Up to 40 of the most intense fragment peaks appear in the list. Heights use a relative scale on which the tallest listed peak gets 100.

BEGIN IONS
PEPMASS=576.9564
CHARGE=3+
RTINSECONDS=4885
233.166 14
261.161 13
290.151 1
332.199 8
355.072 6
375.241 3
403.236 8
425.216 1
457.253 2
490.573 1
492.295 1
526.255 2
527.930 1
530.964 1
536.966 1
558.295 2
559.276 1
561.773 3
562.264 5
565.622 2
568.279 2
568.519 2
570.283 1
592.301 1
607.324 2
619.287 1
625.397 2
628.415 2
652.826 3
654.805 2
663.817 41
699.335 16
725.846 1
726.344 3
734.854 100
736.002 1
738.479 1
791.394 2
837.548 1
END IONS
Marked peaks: 492.295 y4, 663.817 y12++, 699.335 y13++ +A, 734.854 y14++ +A, 791.394 y15++ +L, 527.930 y15+++, 261.161 b2 +FL, 332.199 b3 +A, 403.236 b4 +A, 725.846 y14-H2O++, 726.344 y14-NH3++, 233.166 a2, 375.241 a4
Suggested sequence: FLAAPPNGNFADAVFR + a sodium ion in place of a proton (+21.982 Da) (site open)
Assignment confidence: 40%

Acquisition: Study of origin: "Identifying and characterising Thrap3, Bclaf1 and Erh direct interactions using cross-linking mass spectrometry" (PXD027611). The sample is from Mus musculus. Sample conditions: strain: mouse embryonic stem cells; material: nuclear extract; treatment: DSSO cross-linking; extract: anti-ARID1A immunoprecipitation, high-pH reversed-phase fractionated. For digestion, trypsin was used. Instrument: Orbitrap Fusion Lumos (fragmentation by CID).